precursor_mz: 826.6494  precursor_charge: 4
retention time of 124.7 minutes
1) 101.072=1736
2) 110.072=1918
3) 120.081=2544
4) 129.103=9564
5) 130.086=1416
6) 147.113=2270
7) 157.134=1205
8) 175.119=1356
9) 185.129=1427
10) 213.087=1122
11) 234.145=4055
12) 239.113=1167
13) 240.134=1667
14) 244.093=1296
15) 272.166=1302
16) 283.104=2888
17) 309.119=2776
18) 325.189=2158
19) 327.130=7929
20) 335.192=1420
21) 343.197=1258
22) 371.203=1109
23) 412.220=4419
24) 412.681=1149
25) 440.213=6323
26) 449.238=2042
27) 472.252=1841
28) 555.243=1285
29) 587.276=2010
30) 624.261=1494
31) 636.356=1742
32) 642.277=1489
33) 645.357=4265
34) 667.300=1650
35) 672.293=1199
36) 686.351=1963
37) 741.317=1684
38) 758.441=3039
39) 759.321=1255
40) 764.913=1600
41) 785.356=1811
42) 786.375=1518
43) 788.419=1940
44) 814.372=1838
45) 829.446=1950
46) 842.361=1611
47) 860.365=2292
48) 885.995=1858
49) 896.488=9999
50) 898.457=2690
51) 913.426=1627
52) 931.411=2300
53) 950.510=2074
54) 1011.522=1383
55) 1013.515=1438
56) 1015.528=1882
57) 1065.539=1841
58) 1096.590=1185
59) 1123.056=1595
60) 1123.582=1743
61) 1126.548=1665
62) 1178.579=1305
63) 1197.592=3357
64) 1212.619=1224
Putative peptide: KQGEDNSTAQDTEELEKEIREDLPVNTSK
Confidence: 0.99
Close rivals: nothing close
Calculated mass: 3302.5750 Da; Precursor mass error: -2.0 ppm; Matched intensity: 41%; Bond coverage: 17 of 28; From protein: Protein LYRIC (MTDH, Q86UE4); Species: Homo sapiens; Precursor neutral mass: 3302.568 Da; Residues whose order the peaks leave open: K1-N6, T12-E13, K17-E18, I19-D22, P24-V25
Fragment annotation:
147.113	y1
234.145	y2
335.192	y3
449.238	y4
645.357	y6
758.441	y7
636.356	y11++
764.913	y13++
829.446	y14++
885.995	y15++
950.510	y16++
1065.539	y18++
1123.056	y19++
672.293	b6
759.321	b7
860.365	b8
931.411	b9
129.103	y1-H2O
130.086	y1-NH3
1178.579	y20-NH3++
240.134	b2-NH3
741.317	b7-H2O
842.361	b8-H2O
412.220	int. PVNT
101.072	imm. Q

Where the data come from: The sample under study is from Homo sapiens. The sample: material: primary fibroblasts; treatment: untreated control; extract: nuclear protein fraction; method: LC-MS/MS Q Exactive, data-dependent, label-free. Proteolysis: trypsin. MS/MS fragmentation: HCD.